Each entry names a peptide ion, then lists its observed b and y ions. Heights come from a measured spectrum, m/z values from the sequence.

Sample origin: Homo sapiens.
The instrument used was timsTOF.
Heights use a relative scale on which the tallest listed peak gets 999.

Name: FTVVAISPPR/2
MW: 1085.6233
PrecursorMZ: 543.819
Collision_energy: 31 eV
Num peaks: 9
348.192 323 b3
369.224 389 y3
447.260 508 b4
456.257 443 y4
569.341 263 y5
640.378 999 y6
739.446 694 y7
838.515 371 y8
939.562 401 y9

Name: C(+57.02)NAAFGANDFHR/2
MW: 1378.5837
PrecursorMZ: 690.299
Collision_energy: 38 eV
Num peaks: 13
275.081 786 b2
312.178 867 y2
346.118 646 b3
417.155 713 b4
459.246 353 y3
574.273 566 y4
688.316 323 y5
759.353 448 y6
816.375 999 y7
963.443 940 y8
1034.480 742 y9
1105.517 184 y10
1219.560 455 y11

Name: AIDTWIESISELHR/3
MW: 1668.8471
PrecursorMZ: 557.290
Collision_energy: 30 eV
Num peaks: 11
312.178 331 y2
401.203 65 b4
425.262 489 y3
554.305 639 y4
635.333 862 y10++
641.337 999 y5
743.370 862 y12++
754.421 446 y6
841.453 554 y7
970.495 877 y8
1083.579 79 y9

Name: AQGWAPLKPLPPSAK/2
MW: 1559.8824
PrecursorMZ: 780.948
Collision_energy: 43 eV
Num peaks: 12
402.235 293 y4
443.204 461 b4
499.287 999 y5
514.241 228 b5
709.424 223 y7
724.378 49 b7
837.519 402 y8
950.603 304 y9
1047.656 483 y10
1062.609 320 b10
1118.693 315 y11
1256.715 244 b12

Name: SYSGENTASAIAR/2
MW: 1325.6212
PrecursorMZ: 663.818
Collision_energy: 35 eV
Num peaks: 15
246.156 483 y2
338.135 672 b3
395.156 295 b4
430.277 819 y4
517.309 557 y5
524.199 500 b5
588.346 893 y6
689.394 999 y7
739.289 450 b7
803.437 794 y8
897.358 794 b9
932.480 352 y9
989.501 720 y10
1076.533 958 y11
1152.517 180 b12

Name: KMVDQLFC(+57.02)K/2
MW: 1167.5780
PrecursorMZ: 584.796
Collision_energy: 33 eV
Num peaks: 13
307.143 521 y2
359.211 778 b3
454.212 371 y3
474.238 575 b4
567.296 513 y4
602.297 336 b5
695.354 416 y5
715.381 619 b6
810.381 999 y6
862.449 504 b7
909.450 265 y7
1022.480 398 b8
1040.490 628 y8

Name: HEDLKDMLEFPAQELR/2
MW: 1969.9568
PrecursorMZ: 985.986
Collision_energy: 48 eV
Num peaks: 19
267.109 698 b2
382.136 513 b3
417.246 342 y3
495.220 739 b4
545.304 417 y4
616.341 479 y5
623.315 698 b5
713.394 999 y6
738.342 479 b6
860.462 349 y7
869.382 96 b7
982.466 390 b8
989.505 445 y8
1102.589 240 y9
1111.509 315 b9
1233.630 212 y10
1258.577 493 b10
1348.657 417 y11
1476.752 431 y12

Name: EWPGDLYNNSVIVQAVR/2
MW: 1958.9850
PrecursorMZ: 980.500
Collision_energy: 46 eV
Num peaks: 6
473.283 634 y4
685.436 999 y6
698.314 983 b6
1099.622 174 y10
1176.496 872 b10
1262.685 809 y11

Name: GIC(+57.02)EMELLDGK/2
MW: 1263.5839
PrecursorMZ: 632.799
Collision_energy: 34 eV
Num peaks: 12
319.161 469 y3
331.143 152 b3
432.245 999 y4
460.186 761 b4
545.329 682 y5
591.227 469 b5
674.372 189 y6
720.269 152 b6
805.412 713 y7
833.353 360 b7
934.455 305 y8
1094.486 573 y9